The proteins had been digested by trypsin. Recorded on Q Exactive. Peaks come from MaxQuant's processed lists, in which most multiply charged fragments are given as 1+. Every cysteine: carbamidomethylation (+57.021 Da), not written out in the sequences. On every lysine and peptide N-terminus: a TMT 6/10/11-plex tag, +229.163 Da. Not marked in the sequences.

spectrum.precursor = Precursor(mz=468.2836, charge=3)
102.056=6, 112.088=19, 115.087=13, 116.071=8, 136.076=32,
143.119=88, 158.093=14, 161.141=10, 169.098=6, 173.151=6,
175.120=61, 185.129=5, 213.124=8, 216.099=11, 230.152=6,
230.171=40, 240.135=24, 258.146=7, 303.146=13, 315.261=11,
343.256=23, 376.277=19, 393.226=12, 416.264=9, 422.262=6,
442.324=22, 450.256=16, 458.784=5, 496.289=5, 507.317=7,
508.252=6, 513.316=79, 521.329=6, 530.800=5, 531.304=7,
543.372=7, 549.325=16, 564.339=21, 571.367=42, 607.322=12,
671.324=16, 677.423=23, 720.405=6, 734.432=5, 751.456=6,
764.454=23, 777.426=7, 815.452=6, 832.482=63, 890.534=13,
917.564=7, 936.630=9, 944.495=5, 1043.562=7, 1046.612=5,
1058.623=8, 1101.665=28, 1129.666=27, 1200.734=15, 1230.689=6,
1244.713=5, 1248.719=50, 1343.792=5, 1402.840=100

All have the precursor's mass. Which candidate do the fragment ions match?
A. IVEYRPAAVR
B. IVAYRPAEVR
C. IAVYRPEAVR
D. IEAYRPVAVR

Choice A, IVEYRPAAVR. Matching the b and y ions to the spectrum gives 12 for A, 5 for B, 5 for C and 5 for D.

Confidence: 0.99
Fragment annotation: 102.056 = Imm-E; 112.088 = Imm-R-NH3; 136.076 = Imm-Y; 158.093 = y1-NH3; 175.120 = y1; 230.171 = cleaved tag; 240.135 = int(PAA); 315.261 = a1; 343.256 = b1; 416.264 = y4; 442.324 = b2; 496.289 = y5-NH3; 513.316 = y5; 530.800 = y9²⁺; 543.372 = a3; 571.367 = b3; 734.432 = b4; 815.452 = y7-NH3; 832.482 = y7; 890.534 = b5; 944.495 = y8-NH3; 1043.562 = y9-NH3; 1058.623 = b7; 1101.665 = a8; 1129.666 = b8; 1402.840 = parent